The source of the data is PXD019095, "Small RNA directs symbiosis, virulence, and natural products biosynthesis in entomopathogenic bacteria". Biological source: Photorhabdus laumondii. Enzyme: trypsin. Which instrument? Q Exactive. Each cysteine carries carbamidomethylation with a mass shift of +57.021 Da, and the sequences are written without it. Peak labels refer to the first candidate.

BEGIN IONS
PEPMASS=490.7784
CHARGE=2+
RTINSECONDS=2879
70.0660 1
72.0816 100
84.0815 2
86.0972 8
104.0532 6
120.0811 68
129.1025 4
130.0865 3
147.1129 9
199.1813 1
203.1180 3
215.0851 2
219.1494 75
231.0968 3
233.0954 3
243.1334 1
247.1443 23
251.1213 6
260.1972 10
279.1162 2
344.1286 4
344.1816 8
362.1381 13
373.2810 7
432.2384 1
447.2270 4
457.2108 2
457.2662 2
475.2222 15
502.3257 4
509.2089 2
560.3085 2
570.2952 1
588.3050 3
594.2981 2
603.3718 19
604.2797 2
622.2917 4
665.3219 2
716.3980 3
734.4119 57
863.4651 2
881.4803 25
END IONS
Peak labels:
ion	m/z
y1	147.1129
y2	260.1972
y3	373.2810
y4	502.3257
y5	603.3718
y6	734.4119
y7	881.4803
b2	247.1443
y1-H2O	129.1025
y1-NH3	130.0865
y6-H2O	716.3980
y7-H2O	863.4651
y7-H2O++	432.2384
a2	219.1494
MT-H2O internal	215.0851
TE internal	231.0968
MT internal	233.0954
EL internal	243.1334
FM-CO internal	251.1213
FM internal	279.1162
MTE-H2O internal	344.1286
TEL internal	344.1816
MTE internal	362.1381
TELI internal	457.2662
MTEL internal	475.2222
FMTE internal	509.2089
immonium V	72.0816
immonium K-NH3	84.0815
immonium L/I	86.0972
immonium M	104.0532
immonium F	120.0811
Candidates:
1. VFMTELIK	secure, 99%
Modifications: none | Elemental formula: C46H77N9O12S | Theoretical neutral mass: 979.5412 Da | Precursor error: +1.0 ppm | Share of listed intensity explained: 95% | Bond coverage: 7 of 7 | Protein match: Structural protein (GPY51_05720, A0A6L9JGY7) | Position in protein: 102-109 | Species: Photorhabdus laumondii | Neutral mass: 979.542 Da